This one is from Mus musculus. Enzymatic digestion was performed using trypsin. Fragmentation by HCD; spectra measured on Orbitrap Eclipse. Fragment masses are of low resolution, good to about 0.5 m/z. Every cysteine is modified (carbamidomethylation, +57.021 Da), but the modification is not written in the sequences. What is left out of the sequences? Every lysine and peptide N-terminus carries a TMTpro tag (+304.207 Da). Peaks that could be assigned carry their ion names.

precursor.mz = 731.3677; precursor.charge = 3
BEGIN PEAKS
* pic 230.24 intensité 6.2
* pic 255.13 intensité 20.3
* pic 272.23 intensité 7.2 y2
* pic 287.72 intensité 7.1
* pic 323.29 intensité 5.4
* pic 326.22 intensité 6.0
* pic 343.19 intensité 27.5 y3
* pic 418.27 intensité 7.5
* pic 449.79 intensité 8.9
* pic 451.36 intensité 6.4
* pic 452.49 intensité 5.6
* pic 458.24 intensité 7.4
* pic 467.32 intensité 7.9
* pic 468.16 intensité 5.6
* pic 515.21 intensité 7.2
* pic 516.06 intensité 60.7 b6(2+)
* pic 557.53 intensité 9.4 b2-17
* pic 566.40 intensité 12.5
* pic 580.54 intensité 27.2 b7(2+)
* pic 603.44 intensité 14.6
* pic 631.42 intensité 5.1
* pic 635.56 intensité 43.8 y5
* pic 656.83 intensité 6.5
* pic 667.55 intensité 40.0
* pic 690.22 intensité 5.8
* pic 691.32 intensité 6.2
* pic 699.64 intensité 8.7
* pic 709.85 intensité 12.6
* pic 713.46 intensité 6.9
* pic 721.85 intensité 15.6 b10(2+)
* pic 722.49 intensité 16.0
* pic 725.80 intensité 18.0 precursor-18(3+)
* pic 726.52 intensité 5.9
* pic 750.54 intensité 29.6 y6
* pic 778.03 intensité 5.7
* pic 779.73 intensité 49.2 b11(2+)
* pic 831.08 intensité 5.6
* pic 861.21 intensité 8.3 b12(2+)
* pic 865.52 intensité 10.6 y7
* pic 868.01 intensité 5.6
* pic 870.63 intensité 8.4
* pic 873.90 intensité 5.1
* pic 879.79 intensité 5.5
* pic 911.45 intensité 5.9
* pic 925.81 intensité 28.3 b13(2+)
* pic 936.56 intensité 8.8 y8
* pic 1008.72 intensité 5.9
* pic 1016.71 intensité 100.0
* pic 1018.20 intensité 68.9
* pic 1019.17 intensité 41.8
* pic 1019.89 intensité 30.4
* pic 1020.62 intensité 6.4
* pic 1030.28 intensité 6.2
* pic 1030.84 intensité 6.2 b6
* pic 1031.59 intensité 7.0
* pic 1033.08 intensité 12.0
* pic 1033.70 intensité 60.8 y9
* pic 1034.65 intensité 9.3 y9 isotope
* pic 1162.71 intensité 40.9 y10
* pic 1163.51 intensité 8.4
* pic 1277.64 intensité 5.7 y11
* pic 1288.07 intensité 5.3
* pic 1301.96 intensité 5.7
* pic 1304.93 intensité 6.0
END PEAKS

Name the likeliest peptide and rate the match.
LRVNQDEPADDYEAPR
Confidence in the match: very strong

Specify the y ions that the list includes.
y2, y3, y5, y6, y7, y8, y9, y10 and y11.

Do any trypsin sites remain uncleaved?
The number of missed sites is 1: after R2.

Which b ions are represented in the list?
b6, b7, b10, b11, b12 and b13.